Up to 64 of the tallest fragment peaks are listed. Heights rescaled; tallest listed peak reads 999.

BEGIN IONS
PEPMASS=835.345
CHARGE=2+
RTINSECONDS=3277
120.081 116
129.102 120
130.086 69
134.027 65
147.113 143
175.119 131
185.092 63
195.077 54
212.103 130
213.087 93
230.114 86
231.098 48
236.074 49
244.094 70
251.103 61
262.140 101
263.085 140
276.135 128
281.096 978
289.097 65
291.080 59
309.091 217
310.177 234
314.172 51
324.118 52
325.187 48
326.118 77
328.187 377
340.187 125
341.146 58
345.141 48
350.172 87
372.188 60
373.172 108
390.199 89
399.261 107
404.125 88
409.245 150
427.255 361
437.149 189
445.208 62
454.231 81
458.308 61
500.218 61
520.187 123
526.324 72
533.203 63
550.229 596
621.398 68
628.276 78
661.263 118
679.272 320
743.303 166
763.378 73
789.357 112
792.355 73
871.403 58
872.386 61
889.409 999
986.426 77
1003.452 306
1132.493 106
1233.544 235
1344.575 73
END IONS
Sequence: C[Carbamidomethyl]FQ[Deamidated]TENPLEC[Carbamidomethyl]QDK
Est. probability: 0.99
Elemental formula: C68H104N18O27S2; Monoisotopic mass: 1668.6760 Da; Share of listed intensity explained: 58%; From protein: Alpha-fetoprotein (AFP, P02771); Measured neutral mass: 1668.675 Da; Order not shown by the fragments: C1-Q3
Peak identities:
- imm. F, 120.081
- y(1)-H2O, 129.102
- y(1)-NH3, 130.086
- y(1), 147.113
- internal NP, 212.103
- internal Q[Deamidated]T-H2O, 213.087
- internal Q[Deamidated]T, 231.098
- internal EN, 244.094
- y(2), 262.140
- internal C[Carbamidomethyl]Q, 289.097
- internal NPL, 325.187
- internal PLE, 340.187
- internal ENP, 341.146
- internal TEN, 345.141
- y(3)-H2O, 372.188
- y(3)-NH3, 373.172
- y(3), 390.199
- internal C[Carbamidomethyl]QD, 404.125
- b(3), 437.149
- y(7)++, 445.208
- internal ENPL, 454.231
- internal PLEC[Carbamidomethyl], 500.218
- b(4)-H2O, 520.187
- y(4)-NH3, 533.203
- y(4), 550.229
- internal PLEC[Carbamidomethyl]Q, 628.276
- y(5)-H2O, 661.263
- y(5), 679.272
- internal PLEC[Carbamidomethyl]QD, 743.303
- y(6), 792.355
- y(7)-H2O, 871.403
- y(7)-NH3, 872.386
- y(7), 889.409
- y(8)-NH3, 986.426
- y(8), 1003.452
- y(9), 1132.493
- y(10), 1233.544
- y(11)-H2O, 1344.575

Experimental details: Species sampled: Homo sapiens. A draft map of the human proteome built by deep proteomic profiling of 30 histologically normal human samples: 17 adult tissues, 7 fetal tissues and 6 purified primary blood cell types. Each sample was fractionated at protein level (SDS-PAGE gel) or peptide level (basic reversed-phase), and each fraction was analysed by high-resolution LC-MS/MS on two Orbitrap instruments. Conditions of this sample: clinical group: histologically normal; time: fetal; material: brain; extract: basic reversed-phase peptide fractionation; method: basic reversed-phase fractionation, LTQ Orbitrap Elite; fraction: 08. Proteins were digested with trypsin. Peptide fragmentation: HCD.